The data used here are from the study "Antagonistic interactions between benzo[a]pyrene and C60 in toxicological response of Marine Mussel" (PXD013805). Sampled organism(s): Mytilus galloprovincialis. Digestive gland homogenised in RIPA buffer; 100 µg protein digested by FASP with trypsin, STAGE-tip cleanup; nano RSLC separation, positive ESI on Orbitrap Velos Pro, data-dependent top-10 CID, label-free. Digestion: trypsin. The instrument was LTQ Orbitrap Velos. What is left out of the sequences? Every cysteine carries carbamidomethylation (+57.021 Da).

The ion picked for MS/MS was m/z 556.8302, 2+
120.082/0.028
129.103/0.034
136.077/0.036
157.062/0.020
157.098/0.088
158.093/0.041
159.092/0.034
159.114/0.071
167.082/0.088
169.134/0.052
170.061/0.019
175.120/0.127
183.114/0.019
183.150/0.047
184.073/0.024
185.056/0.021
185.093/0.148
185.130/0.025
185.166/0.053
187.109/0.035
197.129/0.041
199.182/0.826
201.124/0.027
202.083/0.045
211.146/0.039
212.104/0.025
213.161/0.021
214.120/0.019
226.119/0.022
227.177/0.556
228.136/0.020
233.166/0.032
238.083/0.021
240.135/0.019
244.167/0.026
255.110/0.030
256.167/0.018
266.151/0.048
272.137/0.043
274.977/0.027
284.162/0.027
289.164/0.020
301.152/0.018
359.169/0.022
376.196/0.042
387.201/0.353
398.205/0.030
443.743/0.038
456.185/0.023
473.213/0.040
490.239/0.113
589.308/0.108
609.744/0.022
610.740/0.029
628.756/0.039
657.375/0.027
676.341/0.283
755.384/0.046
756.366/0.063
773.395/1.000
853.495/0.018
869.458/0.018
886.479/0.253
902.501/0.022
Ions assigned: {"175.120": "y1", "289.164": "y2", "376.196": "y3", "490.239": "y4", "589.308": "y5", "676.341": "y6", "773.395": "y7", "387.201": "y7++", "886.479": "y8", "443.743": "y8++", "227.177": "b2", "158.093": "y1-NH3", "272.137": "y2-NH3", "359.169": "y3-NH3", "473.213": "y4-NH3", "755.384": "y7-H2O", "756.366": "y7-NH3", "869.458": "y8-NH3", "199.182": "a2", "157.098": "internal PS-CO", "159.114": "internal SV-CO", "167.082": "internal PS-H2O", "183.150": "internal LP-CO", "184.073": "internal NS-H2O", "185.093": "internal PS", "187.109": "internal SV", "202.083": "internal NS", "211.146": "internal LP", "214.120": "internal VN", "266.151": "internal PSV-H2O", "284.162": "internal PSV", "301.152": "internal SVN", "398.205": "internal PSVN"}
Assignment: LILPSVNSNR - 99%
Modified residues: none; Monoisotopic mass: 1111.6350 Da; Intensity explained: 85%; Backbone bonds with an ion: 8 of 9; Residues whose order the peaks leave open: none